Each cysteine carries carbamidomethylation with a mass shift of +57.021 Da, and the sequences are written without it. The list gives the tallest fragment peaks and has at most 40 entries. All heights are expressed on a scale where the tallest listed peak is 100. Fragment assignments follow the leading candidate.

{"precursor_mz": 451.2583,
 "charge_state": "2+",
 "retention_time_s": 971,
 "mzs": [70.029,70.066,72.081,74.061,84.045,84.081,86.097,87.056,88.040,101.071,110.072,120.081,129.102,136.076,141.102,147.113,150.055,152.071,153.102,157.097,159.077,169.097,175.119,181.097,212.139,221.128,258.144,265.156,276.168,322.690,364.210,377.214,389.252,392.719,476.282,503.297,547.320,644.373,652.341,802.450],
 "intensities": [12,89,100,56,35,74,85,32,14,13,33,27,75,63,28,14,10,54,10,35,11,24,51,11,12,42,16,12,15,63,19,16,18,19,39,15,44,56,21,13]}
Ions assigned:
ion	m/z
Imm-V	72.081
Imm-P	70.066
a2	129.102
y6 2+	322.690
y6	644.373
Imm-T	74.061
y1	175.119
y5	547.320
y4	476.282
b2	157.097
internal PA-CO	141.102
internal PA	169.097
y8-H2O 2+	392.719
y7-H2O 2+	364.210
b3	258.144
y3	377.214
y2	276.168
y5-H2O 2+	265.156
internal GT	159.077
What it could be:
1) VGTPAVTTR (0.99)
Mods: none; Elemental formula: C38H68N12O13; Theoretical neutral mass: 900.5029 Da; Mass error: -0.9 ppm; Bonds covered: 7 of 8; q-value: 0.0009

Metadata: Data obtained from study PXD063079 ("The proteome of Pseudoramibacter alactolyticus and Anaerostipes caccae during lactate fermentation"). Species in the dataset: Anaerostipes caccae and Pseudoramibacter alactolyticus. The sample: material: cells; time: mid-exponential phase. Digestion enzyme: trypsin. Peptides were fragmented with HCD and the spectra were recorded on Q Exactive.